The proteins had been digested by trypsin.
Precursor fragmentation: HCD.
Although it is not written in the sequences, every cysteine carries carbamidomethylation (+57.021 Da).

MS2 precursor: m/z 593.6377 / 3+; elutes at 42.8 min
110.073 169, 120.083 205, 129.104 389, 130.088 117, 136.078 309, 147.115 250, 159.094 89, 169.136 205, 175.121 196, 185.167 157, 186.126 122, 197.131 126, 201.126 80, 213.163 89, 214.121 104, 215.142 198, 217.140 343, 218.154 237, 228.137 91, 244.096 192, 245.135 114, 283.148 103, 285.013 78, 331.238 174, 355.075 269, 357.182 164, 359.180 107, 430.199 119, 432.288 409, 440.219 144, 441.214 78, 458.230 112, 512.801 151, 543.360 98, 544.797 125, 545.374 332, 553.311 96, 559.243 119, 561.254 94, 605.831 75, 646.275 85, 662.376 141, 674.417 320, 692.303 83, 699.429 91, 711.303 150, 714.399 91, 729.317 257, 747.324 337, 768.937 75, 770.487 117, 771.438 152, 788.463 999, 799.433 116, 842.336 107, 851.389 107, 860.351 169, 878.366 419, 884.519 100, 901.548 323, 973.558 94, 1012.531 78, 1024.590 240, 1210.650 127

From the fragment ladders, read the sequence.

The precursor m/z of 593.6377 at charge 3+ translates to a neutral mass of 1777.891 Da.

In the y series, reading runs from the C-terminus and begins at water plus a proton (19.018):
y1 147.115: +128.097 = K
y2 218.154: +71.039 = A
y3 331.238: +113.084 = L/I
y4 432.288: +101.050 = T
y5 545.374: +113.086 = L/I
y6 674.417: +129.043 = E
y7 788.463: +114.046 = N
y8 901.548: +113.085 = L/I
Remainder from the last y ion to MH+: 877.35 = unidentified residues

b fragments, read from the N-terminus, starting with one proton (1.007):
b 430.199: +429.192 = unidentified residues
b 559.243: +129.044 = E
b 646.275: +87.032 = S
b 747.324: +101.049 = T
b 878.366: +131.042 = M

That gives [429.192 Da]ESTMLNELTLAK; these steps do not settle the rest. Leu and Ile weigh the same, so both are written L.

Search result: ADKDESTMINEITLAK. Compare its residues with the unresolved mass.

The gap of 429.192 is ADKD, calculated 429.186.
The peptide's calculated mass is 1777.877 Da.

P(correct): 99%
Fragment ions: 147.115 (y1 +K), 218.154 (y2 +A), 331.238 (y3 +L), 432.288 (y4 +T), 545.374 (y5 +I), 674.417 (y6 +E), 788.463 (y7 +N), 901.548 (y8 +I), 430.199 (b4), 559.243 (b5 +E), 646.275 (b6 +S), 747.324 (b7 +T), 878.366 (b8 +M), 129.104 (y1-H2O), 130.088 (y1-NH3), 201.126 (y2-NH3), 771.438 (y7-NH3), 884.519 (y8-NH3), 729.317 (b7-H2O), 860.351 (b8-H2O), 197.131 (int IT-H2O), 215.142 (int IT), 217.140 (int MI-CO), 228.137 (int IN), 244.096 (int NE), 245.135 (int MI), 357.182 (int INE), 359.180 (int MIN), 458.230 (int NEIT)